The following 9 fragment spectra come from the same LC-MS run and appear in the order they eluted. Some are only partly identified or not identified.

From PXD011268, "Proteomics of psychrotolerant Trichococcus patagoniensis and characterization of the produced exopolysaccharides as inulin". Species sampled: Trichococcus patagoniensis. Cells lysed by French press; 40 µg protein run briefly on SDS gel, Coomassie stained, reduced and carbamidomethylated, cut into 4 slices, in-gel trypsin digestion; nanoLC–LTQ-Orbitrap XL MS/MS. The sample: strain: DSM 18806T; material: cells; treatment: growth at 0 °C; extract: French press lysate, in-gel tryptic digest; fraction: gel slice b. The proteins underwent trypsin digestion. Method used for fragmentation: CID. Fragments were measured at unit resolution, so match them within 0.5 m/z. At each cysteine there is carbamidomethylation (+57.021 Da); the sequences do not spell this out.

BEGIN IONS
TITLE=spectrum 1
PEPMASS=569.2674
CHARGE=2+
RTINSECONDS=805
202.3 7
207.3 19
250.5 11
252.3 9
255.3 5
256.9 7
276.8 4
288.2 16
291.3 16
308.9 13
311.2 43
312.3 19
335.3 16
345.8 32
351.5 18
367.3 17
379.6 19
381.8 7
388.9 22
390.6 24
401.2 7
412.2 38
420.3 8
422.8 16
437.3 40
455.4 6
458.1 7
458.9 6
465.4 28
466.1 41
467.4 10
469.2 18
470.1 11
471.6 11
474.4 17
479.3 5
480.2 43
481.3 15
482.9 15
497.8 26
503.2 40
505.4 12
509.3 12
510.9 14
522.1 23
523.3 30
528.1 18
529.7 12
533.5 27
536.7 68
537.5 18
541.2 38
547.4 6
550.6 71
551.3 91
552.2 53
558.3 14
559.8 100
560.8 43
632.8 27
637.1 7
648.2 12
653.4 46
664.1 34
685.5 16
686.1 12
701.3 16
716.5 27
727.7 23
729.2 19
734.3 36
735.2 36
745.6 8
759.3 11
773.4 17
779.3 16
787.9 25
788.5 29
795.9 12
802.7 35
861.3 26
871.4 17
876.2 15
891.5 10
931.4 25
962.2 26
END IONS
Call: unassigned

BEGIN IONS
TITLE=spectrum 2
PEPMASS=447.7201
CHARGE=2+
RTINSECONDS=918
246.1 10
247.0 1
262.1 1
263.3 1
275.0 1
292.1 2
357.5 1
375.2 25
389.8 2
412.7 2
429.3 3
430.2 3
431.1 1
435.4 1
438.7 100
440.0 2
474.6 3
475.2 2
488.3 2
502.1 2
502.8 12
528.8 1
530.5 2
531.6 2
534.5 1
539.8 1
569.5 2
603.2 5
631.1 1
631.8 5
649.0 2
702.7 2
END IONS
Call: QYDIEAR, 70%
Fragment assignments: 246.1 y2, 375.2 y3, 438.7 p-H2O(2+), 502.1 b4-H2O, 603.2 y5

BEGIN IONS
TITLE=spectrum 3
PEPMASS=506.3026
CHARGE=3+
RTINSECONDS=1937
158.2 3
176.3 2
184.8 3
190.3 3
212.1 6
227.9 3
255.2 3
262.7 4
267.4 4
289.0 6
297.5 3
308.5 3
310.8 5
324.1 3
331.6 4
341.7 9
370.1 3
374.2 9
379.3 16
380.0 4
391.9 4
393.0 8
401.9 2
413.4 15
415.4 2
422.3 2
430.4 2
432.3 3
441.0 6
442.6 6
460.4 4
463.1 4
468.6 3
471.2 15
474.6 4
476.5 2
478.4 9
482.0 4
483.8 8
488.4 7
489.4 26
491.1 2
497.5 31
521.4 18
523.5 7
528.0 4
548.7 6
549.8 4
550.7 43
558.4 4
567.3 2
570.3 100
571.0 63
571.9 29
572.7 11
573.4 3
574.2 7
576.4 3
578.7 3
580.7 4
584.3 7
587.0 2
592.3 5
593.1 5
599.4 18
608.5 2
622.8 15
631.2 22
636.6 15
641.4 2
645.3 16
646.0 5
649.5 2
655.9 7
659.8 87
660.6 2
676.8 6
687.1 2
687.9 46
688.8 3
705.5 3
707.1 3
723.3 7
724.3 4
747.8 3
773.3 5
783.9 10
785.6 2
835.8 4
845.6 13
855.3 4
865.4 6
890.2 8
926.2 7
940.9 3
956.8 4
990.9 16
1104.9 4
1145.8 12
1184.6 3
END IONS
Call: no reliable match

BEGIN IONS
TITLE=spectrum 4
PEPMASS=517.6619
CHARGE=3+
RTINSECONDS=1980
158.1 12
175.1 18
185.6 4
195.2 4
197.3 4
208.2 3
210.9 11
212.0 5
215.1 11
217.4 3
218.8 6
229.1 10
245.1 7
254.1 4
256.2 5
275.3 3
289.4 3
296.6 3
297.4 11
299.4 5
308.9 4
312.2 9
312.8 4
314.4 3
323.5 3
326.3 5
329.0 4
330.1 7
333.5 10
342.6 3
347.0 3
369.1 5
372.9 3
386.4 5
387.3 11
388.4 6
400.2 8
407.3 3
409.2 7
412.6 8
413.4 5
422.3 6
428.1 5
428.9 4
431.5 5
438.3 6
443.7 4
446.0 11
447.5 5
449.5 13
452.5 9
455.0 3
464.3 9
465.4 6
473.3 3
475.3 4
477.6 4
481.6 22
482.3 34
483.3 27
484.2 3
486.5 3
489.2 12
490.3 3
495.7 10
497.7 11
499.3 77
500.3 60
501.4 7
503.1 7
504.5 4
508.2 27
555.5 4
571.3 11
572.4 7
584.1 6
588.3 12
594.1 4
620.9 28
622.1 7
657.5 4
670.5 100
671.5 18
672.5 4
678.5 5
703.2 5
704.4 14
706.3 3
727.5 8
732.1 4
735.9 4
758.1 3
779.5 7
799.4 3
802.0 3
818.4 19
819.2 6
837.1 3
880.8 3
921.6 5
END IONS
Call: unidentified

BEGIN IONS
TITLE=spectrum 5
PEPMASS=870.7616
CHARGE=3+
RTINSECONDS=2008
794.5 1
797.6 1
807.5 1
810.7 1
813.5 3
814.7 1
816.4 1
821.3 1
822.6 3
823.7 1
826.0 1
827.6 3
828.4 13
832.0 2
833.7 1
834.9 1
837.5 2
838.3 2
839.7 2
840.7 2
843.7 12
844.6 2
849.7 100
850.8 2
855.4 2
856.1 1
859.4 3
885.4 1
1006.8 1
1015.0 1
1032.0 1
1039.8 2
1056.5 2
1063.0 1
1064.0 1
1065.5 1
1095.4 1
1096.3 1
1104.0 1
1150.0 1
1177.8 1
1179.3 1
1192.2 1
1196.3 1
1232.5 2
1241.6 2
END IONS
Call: no confident match

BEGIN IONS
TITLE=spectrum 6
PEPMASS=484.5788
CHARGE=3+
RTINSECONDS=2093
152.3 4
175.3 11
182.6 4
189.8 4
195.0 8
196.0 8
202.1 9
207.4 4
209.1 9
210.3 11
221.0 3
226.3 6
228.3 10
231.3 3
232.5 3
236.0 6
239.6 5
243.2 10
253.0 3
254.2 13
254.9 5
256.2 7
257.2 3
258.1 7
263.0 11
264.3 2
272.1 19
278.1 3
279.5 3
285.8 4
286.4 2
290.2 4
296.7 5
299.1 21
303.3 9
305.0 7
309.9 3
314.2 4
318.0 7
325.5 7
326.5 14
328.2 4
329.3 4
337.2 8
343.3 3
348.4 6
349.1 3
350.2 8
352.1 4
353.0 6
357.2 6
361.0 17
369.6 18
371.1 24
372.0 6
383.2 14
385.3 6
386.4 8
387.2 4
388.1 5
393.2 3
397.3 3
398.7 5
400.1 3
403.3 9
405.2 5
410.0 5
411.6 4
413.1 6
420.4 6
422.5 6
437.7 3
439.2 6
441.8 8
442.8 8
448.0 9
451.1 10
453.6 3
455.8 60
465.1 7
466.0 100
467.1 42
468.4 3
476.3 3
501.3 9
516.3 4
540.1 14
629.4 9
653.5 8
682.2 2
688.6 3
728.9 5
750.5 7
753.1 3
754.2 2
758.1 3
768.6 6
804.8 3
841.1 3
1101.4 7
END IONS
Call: no peptide assigned

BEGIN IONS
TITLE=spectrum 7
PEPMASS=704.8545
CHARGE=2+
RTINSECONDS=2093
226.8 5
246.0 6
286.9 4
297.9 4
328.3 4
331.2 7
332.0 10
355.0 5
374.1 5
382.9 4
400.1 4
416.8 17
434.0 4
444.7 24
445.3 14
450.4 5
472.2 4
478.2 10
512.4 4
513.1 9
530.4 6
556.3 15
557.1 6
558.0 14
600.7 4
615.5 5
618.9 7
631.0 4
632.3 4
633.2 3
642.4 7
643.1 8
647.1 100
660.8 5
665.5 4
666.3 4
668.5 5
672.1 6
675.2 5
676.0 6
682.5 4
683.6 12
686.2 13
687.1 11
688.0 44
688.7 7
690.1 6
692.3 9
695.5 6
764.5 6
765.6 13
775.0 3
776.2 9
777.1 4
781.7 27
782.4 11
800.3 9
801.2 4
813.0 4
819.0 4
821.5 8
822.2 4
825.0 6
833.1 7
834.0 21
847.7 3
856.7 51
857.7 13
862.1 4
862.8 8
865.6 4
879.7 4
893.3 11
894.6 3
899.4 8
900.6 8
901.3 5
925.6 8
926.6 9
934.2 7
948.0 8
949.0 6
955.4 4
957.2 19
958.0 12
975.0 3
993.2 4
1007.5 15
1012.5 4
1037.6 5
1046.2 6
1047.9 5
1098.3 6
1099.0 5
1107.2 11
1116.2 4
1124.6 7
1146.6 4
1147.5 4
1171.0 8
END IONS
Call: unidentified

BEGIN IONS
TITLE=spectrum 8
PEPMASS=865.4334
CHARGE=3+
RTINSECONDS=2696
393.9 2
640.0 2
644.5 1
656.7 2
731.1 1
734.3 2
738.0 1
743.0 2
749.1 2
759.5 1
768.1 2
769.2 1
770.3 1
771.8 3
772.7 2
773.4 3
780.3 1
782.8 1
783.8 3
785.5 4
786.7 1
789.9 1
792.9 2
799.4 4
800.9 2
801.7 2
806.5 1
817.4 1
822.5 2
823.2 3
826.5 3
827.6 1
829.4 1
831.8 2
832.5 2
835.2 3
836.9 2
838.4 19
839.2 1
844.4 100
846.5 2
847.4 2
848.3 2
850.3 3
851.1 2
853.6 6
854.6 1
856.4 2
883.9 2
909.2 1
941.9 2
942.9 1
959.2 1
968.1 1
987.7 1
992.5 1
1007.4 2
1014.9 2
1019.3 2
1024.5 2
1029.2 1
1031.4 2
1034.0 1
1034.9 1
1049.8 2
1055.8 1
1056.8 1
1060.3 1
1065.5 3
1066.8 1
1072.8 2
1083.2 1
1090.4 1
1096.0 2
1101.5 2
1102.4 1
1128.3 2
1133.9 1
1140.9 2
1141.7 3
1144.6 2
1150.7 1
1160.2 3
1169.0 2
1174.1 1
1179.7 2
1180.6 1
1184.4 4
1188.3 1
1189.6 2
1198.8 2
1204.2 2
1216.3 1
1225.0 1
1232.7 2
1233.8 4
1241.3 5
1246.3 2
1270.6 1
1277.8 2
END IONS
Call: no reliable match

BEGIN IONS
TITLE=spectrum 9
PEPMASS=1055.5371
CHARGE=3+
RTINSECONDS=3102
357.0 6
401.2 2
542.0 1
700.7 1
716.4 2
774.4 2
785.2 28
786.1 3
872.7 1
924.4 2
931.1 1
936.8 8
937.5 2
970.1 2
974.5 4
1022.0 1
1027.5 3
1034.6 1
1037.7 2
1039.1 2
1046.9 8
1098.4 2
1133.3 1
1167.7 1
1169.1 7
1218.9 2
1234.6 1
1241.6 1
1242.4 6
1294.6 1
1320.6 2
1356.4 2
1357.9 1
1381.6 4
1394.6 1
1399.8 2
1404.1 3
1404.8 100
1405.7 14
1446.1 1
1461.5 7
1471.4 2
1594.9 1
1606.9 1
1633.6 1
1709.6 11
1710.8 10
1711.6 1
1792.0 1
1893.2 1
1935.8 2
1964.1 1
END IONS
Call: none found